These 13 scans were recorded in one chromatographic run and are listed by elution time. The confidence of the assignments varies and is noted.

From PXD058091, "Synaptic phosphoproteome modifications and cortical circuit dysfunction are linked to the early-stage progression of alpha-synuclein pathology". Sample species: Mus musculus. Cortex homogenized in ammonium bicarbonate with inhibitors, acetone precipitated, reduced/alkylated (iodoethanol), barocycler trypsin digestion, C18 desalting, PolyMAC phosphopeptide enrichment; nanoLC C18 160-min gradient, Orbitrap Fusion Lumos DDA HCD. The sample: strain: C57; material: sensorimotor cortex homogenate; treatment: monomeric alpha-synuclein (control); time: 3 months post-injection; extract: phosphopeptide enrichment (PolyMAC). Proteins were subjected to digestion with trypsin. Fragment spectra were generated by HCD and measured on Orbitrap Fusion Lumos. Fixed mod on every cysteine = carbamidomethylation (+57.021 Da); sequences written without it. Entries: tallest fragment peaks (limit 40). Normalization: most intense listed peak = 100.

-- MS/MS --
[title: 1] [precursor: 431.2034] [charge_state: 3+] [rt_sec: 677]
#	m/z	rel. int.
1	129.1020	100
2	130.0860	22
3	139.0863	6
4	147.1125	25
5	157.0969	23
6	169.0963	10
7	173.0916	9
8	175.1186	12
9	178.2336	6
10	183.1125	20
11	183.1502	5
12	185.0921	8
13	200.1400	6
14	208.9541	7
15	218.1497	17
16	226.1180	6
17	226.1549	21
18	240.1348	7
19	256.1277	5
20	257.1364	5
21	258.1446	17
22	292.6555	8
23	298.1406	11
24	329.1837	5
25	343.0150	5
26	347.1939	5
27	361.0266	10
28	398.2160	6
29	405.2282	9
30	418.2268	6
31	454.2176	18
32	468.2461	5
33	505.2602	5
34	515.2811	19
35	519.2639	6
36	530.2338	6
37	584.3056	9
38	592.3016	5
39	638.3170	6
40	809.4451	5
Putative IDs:
  SPAEPKS(+79.97)PAEAK (confidence 99%)
Intensity explained: 72%
Source protein: Neurofilament heavy polypeptide (Nefh, P19246)
Protein's organism: Mus musculus
Precursor neutral mass: 1290.588 Da
Fragment assignments: y1-H2O at 129.10, y1-NH3 at 130.09, y1 at 147.11, a2 at 157.10, internal PA at 169.10, b2 at 185.09, y2-H2O at 200.14, y2 at 218.15, internal PK at 226.15, b3 at 256.13, y5^2 at 258.14, y6-H3PO4^2 at 292.66, internal PAE at 298.14, y3-H2O at 329.18, y3 at 347.19, y8-H3PO4^2 at 405.23, y4 at 418.23, y8^2 at 454.22, y5 at 515.28, y6-H3PO4 at 584.31, y8-H3PO4 at 809.45

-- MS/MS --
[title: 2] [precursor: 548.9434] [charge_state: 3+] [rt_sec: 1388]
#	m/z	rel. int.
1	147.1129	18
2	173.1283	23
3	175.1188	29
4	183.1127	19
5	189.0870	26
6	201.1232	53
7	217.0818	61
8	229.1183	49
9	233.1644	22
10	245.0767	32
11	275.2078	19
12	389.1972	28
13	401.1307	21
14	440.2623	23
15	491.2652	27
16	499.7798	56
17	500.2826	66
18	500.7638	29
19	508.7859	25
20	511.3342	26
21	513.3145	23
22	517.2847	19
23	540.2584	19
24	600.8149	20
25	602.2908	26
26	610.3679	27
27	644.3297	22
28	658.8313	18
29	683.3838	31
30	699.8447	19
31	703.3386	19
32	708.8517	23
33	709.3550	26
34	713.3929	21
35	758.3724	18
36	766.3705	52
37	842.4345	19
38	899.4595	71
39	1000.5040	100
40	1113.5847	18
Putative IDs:
  IDESSLTGESDHVKK (confidence 99%)
Intensity explained: 54%
Precursor neutral mass: 1643.808 Da
Fragment assignments: y1 at 147.11, internal ES-CO at 189.09, a2 at 201.12, internal ES at 217.08, b2 at 229.12, internal DE at 245.08, y2 at 275.21, y4 at 511.33, y11^2 at 600.81, y12^2 at 644.33, y13-H2O^2 at 699.84, y13^2 at 708.85, y13^2 iso1 at 709.36, y6 at 713.39, y14^2 at 766.37, y7 at 842.43, y8 at 899.46, y9 at 1000.50, y10 at 1113.58

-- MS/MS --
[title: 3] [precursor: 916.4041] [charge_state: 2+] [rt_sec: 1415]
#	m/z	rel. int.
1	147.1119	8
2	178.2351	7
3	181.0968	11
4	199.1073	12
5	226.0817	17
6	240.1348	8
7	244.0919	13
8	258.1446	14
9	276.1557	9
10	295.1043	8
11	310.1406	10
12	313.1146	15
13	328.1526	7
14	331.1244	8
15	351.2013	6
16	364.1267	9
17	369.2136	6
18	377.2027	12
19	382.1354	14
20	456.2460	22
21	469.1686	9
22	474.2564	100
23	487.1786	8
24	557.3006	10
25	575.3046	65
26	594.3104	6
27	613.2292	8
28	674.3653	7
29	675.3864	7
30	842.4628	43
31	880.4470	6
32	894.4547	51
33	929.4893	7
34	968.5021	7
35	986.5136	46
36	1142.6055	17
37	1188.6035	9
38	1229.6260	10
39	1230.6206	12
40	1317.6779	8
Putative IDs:
  SSS(+79.97)SSSSGVGSPAVTPTEK (confidence 20%)
  SSSSSS(+79.97)SGVGSPAVTPTEK (confidence 20%)
  SSSS(+79.97)SSSGVGSPAVTPTEK (confidence 15%)
  SSSSS(+79.97)SSGVGSPAVTPTEK (confidence 15%)
Precursor neutral mass: 1830.794 Da
Fragment assignments (top candidate): y1 at 147.11, internal TP-H2O at 181.10, internal TP at 199.11, b3-H3PO4 at 244.09, y2-H2O at 258.14, y2 at 276.16, internal PTE-H2O at 310.14, internal PTE at 328.15, b4-H3PO4 at 331.12, internal PAVT at 369.21, y3 at 377.20, y4-H2O at 456.25, y4 at 474.26, y5-H2O at 557.30, y5 at 575.30, y6 at 674.37, y8 at 842.46, y9 at 929.49, y10-H2O at 968.50, y10 at 986.51, y12 at 1142.61, y13 at 1229.63, y13 iso1 at 1230.62

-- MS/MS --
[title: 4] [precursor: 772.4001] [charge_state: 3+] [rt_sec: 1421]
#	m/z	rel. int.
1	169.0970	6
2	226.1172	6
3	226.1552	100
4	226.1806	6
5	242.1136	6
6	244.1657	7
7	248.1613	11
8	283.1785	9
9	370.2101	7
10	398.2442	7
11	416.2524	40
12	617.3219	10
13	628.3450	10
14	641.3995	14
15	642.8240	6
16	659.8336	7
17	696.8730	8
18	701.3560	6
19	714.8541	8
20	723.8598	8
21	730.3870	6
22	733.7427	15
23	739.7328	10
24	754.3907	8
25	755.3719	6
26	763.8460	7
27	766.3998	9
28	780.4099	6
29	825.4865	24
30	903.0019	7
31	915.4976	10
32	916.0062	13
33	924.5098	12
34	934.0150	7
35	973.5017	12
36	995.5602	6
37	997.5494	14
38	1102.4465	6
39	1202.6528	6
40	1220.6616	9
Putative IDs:
  SGPKPFSAPKPQTS(+79.97)PSPKPATK (confidence 85%)
  SGPKPFSAPKPQT(+79.97)SPSPKPATK (confidence 5%)
Intensity explained: 68%
Source protein: Adenylyl cyclase-associated protein 1 (Cap1, P40124)
Protein's organism: Mus musculus
Precursor neutral mass: 2314.178 Da
Fragment assignments (top candidate): internal AP at 169.10, internal PQ at 226.12, internal PK at 226.16, b3 at 242.11, y2 at 248.16, internal GPK at 283.18, b4 at 370.21, y4-H2O at 398.24, y4 at 416.25, internal PKPFSA at 628.35, y6 at 641.40, b14-H3PO4^2 at 696.87, b8-H2O at 754.39, b8-NH3 at 755.37, prec-H2O^3 at 766.40, y8 at 825.49, y18-H3PO4^2 at 924.51, y18^2 at 973.50, y10-H3PO4 at 995.56, b10 at 997.55, y12-H3PO4 at 1220.66

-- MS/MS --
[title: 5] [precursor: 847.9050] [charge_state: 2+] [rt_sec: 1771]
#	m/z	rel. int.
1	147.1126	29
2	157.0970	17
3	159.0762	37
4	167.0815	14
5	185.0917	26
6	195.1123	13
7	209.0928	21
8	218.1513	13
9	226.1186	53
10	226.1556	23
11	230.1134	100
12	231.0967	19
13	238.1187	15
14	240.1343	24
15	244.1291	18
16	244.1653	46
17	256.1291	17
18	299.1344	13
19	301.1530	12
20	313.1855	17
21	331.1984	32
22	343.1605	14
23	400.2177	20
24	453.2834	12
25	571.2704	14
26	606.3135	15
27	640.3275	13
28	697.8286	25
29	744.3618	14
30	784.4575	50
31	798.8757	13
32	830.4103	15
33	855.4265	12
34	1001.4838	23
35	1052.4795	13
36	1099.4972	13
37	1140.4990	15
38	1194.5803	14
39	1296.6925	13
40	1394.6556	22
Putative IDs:
  SAAAPSAS(+79.97)STPTAIASPK (confidence 40%)
  SAAAPSASS(+79.97)TPTAIASPK (confidence 20%)
  SAAAPSASST(+79.97)PTAIASPK (confidence 15%)
  SAAAPS(+79.97)ASSTPTAIASPK (confidence 15%)
Source protein: Gamma-aminobutyric acid receptor subunit alpha-3 (Gabra3, P26049)
Protein's organism: Mus musculus
Precursor neutral mass: 1693.795 Da
Fragment assignments (top candidate): y1 at 147.11, internal PS-CO at 157.10, b2 at 159.08, internal PS-H2O at 167.08, internal PS at 185.09, y2-H2O at 226.16, b3 at 230.11, internal APS-H2O at 238.12, internal AAP at 240.13, y2 at 244.17, internal APS at 256.13, b4 at 301.15, y3-H2O at 313.19, y3 at 331.20, y14^2 at 697.83, y8 at 784.46, y14 at 1394.66

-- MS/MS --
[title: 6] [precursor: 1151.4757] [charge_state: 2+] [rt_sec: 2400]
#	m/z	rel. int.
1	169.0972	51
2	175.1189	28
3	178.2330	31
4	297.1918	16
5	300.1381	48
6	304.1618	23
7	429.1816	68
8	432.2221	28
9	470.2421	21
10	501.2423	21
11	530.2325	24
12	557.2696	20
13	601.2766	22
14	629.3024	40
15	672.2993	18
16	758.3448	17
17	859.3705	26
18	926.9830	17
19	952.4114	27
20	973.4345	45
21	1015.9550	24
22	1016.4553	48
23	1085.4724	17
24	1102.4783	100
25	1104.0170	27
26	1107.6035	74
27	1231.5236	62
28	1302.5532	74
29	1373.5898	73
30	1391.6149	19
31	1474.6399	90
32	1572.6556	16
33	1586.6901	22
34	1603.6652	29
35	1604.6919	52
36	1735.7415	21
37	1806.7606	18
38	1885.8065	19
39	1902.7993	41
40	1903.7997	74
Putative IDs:
  (+42.01)-MKPAMETAAEENTEQS(+79.97)QER (confidence 98%)
Intensity explained: 73%
Source protein: Neuronal membrane glycoprotein M6-b (Gpm6b, P35803)
Protein's organism: Mus musculus
Precursor neutral mass: 2300.937 Da
Fragment assignments: internal PA at 169.10, y1 at 175.12, internal KPA at 297.19, internal PAM at 300.14, y2 at 304.16, internal PAME at 429.18, y3 at 432.22, b4 at 470.24, y4-H3PO4 at 501.24, b5 at 601.28, y5-H3PO4 at 629.30, y6-H3PO4 at 758.34, y7-H3PO4 at 859.37, b9 at 973.43, y18-H3PO4^2 at 1015.96, y18-H3PO4^2 iso1 at 1016.46, b10-NH3 at 1085.47, b10 at 1102.48, b11 at 1231.52, y11-H3PO4 at 1302.55, y12-H3PO4 at 1373.59, y13-H3PO4 at 1474.64, y14-H3PO4 at 1603.67, y17-H3PO4 at 1902.80, y17-H3PO4 iso1 at 1903.80

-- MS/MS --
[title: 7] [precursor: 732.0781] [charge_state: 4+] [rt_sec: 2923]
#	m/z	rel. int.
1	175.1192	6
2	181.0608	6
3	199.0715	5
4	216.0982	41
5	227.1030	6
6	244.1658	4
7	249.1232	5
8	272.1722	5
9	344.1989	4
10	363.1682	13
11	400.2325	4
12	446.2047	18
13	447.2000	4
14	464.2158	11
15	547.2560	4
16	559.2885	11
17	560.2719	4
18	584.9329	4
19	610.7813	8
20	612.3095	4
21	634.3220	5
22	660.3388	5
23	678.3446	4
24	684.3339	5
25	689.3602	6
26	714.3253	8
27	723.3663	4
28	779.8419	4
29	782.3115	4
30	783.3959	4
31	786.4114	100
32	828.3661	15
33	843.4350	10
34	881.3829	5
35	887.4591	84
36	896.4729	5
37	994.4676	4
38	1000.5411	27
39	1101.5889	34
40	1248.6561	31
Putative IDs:
  KPPAFYNSTS(+79.97)PPGPQFEESSHCPQR (confidence 55%)
  KPPAFY(+79.97)NSTSPPGPQFEESSHCPQR (confidence 15%)
  KPPAFYNS(+79.97)TSPPGPQFEESSHCPQR (confidence 10%)
  KPPAFYNST(+79.97)SPPGPQFEESSHCPQR (confidence 10%)
Source protein: Zinc finger CCCH domain-containing protein 6 (Zc3h6, Q8BYK8)
Protein's organism: Mus musculus
Precursor neutral mass: 2924.283 Da
Fragment assignments (top candidate): y1 at 175.12, y3 at 400.23, y4 at 560.27, y15^3 at 584.93, y13^2 at 779.84, y14^2 at 828.37
Likely co-fragmented peptide: SQFTITPGSEQIR (2+, m/z 732.38): b2 at 216.10, b3 at 363.17, b4 at 464.22, b6 at 678.34, y6 at 689.36, y7 at 786.41, y8 at 887.46, y9 at 1000.54, y10 at 1101.59, y11 at 1248.66

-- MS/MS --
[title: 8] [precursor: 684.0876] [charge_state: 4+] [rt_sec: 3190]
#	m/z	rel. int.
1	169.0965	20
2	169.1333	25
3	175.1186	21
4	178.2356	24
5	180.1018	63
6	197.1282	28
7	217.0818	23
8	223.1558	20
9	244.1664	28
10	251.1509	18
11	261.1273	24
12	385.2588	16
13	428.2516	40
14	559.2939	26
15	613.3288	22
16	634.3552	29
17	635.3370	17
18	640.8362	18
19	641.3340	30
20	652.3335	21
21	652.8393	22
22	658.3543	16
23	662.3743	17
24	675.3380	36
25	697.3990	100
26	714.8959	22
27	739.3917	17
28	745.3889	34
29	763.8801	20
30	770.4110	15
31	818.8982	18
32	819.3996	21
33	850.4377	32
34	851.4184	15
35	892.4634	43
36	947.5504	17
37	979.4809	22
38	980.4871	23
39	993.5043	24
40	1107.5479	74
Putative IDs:
  KSVYGVTDETQSQS(+79.97)PVHIPSQPIR (confidence 75%)
  KSVYGVTDETQS(+79.97)QSPVHIPSQPIR (confidence 10%)
Source protein: Regulator of G-protein signaling 6 (Rgs6, Q9Z2H2)
Protein's organism: Mus musculus
Precursor neutral mass: 2732.321 Da
Fragment assignments (top candidate): y1 at 175.12, y3 at 385.26, b6 at 634.36, y6 at 697.40, y14-NH3^2 at 818.90, y14-NH3^2 iso1 at 819.40, b8 at 850.44, y8 at 947.55, b9 at 979.48, b9 iso1 at 980.49

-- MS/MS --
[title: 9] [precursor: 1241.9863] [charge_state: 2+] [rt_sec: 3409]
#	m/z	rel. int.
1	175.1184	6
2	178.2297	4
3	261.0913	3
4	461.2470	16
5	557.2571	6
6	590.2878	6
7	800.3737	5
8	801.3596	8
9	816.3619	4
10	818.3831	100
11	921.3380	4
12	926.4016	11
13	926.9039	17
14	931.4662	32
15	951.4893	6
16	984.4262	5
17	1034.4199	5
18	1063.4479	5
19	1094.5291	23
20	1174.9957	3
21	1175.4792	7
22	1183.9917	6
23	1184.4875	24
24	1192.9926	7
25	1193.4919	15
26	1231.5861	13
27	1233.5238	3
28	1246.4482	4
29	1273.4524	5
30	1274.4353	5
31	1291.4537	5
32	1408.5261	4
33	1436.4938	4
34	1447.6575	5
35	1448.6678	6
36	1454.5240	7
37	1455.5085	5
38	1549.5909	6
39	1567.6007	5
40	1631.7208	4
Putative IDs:
  EMGTDGYS(+79.97)DSEHYLPMEGQTR (confidence 98%)
Intensity explained: 73%
Precursor neutral mass: 2481.958 Da
Fragment assignments: y1 at 175.12, b2 at 261.09, y4 at 461.25, y5 at 590.29, y7-H2O at 800.37, y7-NH3 at 801.36, y14-H3PO4^2 at 816.36, y7 at 818.38, y16-H3PO4^2 at 926.40, y16-H3PO4^2 iso1 at 926.90, y8 at 931.47, y9 at 1094.53, prec-H3PO4^2 at 1192.99, prec-H3PO4^2 iso1 at 1193.49, y10 at 1231.59, b12-H3PO4 at 1291.45, y12 at 1447.66, y12 iso1 at 1448.67, b13-H3PO4 at 1454.52, b14-H3PO4 at 1567.60, y14-H3PO4 at 1631.72

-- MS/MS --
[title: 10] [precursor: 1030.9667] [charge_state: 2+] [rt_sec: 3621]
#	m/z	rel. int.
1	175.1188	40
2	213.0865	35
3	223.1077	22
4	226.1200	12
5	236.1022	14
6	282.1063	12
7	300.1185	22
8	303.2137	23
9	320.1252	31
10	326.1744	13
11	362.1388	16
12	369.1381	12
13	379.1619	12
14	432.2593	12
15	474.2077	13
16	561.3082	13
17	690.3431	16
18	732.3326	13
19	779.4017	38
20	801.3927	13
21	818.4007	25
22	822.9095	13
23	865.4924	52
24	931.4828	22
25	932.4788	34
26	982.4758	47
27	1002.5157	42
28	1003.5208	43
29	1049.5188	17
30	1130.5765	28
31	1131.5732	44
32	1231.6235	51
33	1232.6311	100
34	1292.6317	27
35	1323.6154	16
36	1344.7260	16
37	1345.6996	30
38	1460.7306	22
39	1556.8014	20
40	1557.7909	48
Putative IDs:
  S(+79.97)YSSPDITQALQEEEKR (confidence 65%)
  SYS(+79.97)SPDITQALQEEEKR (confidence 25%)
  SYSS(+79.97)PDITQALQEEEKR (confidence 10%)
Source protein: Ubiquitin carboxyl-terminal hydrolase 8 (Usp8, Q80U87)
Protein's organism: Mus musculus
Precursor neutral mass: 2059.919 Da
Fragment assignments (top candidate): y1 at 175.12, internal SPD-H2O at 282.11, internal SPD at 300.12, y2 at 303.21, b3-H3PO4 at 320.13, y3 at 432.26, y4 at 561.31, y5 at 690.34, b7-H3PO4 at 732.33, y6 at 818.40, y7 at 931.48, y8 at 1002.52, y8 iso1 at 1003.52, y9 at 1130.58, y10 at 1231.62, y11 at 1344.73, y13 at 1556.80

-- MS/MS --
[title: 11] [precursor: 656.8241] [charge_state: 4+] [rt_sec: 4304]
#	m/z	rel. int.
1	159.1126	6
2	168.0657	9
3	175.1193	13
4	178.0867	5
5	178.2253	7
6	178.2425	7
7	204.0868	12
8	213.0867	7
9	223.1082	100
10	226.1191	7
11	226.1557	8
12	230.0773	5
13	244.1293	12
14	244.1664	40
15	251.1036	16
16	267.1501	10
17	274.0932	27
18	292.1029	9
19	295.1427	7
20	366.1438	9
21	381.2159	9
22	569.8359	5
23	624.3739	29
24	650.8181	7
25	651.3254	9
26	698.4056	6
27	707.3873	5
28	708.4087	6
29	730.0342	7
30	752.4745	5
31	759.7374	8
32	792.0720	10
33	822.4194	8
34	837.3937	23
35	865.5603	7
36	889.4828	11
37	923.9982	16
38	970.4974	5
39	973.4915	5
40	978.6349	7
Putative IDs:
  SYSVDKS(+79.97)PQDEGLCLLKPPSVPK (confidence 85%)
Intensity explained: 57%
Source protein: [F-actin]-monooxygenase MICAL3 (Mical3, Q8CJ19)
Protein's organism: Mus musculus
Precursor neutral mass: 2623.267 Da
Fragment assignments: a2 at 223.11, internal PQ at 226.12, y2-H2O at 226.16, internal DK at 244.13, y2 at 244.17, b2 at 251.10, internal PPSV at 381.22, y10^2 at 569.84, y6 at 624.37, y19^3 at 730.03, y7 at 752.47, y21^3 at 792.07, y8 at 865.56, y16^2 at 889.48, y17-H3PO4^2 at 924.00, y9 at 978.63

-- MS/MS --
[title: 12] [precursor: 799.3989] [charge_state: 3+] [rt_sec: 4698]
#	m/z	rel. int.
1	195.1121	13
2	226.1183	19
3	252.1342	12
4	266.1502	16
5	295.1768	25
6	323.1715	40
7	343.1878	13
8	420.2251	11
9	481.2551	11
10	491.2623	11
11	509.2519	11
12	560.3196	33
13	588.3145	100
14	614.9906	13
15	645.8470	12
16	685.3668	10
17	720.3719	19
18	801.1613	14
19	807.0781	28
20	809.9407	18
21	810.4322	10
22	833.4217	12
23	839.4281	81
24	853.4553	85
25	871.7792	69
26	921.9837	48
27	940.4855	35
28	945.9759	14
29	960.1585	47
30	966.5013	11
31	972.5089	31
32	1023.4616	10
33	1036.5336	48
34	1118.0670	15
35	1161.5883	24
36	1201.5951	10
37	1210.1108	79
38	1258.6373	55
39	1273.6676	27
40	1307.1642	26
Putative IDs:
  DFWRGAENLEAALTHNAEVPR (confidence 60%)
Precursor neutral mass: 2395.175 Da
Fragment assignments: y6^2 at 343.19, y6 at 685.37, y9 at 1036.53, y11-NH3 at 1161.59

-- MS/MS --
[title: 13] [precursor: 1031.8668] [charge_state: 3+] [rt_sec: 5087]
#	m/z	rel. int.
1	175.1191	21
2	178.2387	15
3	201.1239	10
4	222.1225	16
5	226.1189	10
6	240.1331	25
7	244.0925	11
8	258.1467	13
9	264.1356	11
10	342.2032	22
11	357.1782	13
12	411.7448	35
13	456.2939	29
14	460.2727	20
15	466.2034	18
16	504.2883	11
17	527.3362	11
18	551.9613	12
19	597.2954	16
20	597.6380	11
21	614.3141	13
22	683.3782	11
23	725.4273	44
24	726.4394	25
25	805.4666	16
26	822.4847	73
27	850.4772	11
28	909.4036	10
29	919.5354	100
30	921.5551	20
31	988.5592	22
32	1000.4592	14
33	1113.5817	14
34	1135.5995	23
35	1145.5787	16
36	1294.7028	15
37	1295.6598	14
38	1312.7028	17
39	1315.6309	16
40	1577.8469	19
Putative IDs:
  LSGINEIPRPFSPPVTSNTS(+79.97)PPPTAPLAR (confidence 75%)
  LSGINEIPRPFS(+79.97)PPVTSNTSPPPTAPLAR (confidence 10%)
Source protein: F-BAR domain only protein 2 (Fcho2, Q3UQN2)
Protein's organism: Mus musculus
Precursor neutral mass: 3092.579 Da
Fragment assignments (top candidate): y1 at 175.12, b2 at 201.12, b3-H2O at 240.13, internal NE at 244.09, b3 at 258.15, internal INE at 357.18, y8^2 at 411.74, y4 at 456.29, y9^2 at 460.27, y5 at 527.34, b6-NH3 at 597.30, b6 at 614.31, y7 at 725.43, y8-NH3 at 805.47, y8 at 822.48, y9 at 919.54, y10-H3PO4 at 988.56